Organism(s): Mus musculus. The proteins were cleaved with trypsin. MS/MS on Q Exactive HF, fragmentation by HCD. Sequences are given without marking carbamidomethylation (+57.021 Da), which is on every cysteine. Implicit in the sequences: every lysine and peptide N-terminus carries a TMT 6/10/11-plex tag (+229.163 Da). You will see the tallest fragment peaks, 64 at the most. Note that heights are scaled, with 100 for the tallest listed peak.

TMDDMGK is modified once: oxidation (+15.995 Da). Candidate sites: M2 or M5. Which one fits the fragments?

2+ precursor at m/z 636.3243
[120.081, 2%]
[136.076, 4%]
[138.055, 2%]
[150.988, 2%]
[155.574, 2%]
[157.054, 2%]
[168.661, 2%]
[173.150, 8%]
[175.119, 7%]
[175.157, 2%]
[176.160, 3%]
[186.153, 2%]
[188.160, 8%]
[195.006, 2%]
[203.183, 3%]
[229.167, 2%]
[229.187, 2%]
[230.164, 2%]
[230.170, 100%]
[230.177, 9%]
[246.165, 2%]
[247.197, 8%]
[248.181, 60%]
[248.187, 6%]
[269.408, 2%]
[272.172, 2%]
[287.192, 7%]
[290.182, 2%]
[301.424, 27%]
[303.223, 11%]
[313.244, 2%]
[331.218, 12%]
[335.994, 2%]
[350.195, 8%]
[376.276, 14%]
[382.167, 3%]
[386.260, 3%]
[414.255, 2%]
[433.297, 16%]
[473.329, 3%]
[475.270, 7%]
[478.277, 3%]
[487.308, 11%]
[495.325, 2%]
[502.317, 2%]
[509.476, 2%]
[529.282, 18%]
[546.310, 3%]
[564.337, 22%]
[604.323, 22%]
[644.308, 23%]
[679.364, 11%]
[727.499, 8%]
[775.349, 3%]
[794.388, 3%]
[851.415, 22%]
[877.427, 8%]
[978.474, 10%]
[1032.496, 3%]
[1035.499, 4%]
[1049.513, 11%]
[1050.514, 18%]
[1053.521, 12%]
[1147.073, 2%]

The modification is assigned to M2: TM[+15.9949]DDMGK. The observation of y3 at 564.337, y4 at 679.364 and y5 at 794.388 is consistent with M2 and inconsistent with M5.

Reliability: 0.99
Peaks accounted for:
m/z 230.170: whole tag
m/z 303.223: a1
m/z 331.218: b1
m/z 376.276: y1
m/z 414.255: b2-CH4SO
m/z 433.297: y2
m/z 529.282: b3-CH4SO
m/z 564.337: y3
m/z 604.323: p-CH4SO 2+
m/z 644.308: b4-CH4SO
m/z 679.364: y4
m/z 775.349: b5-CH4SO
m/z 794.388: y5
m/z 877.427: y6-CH4SO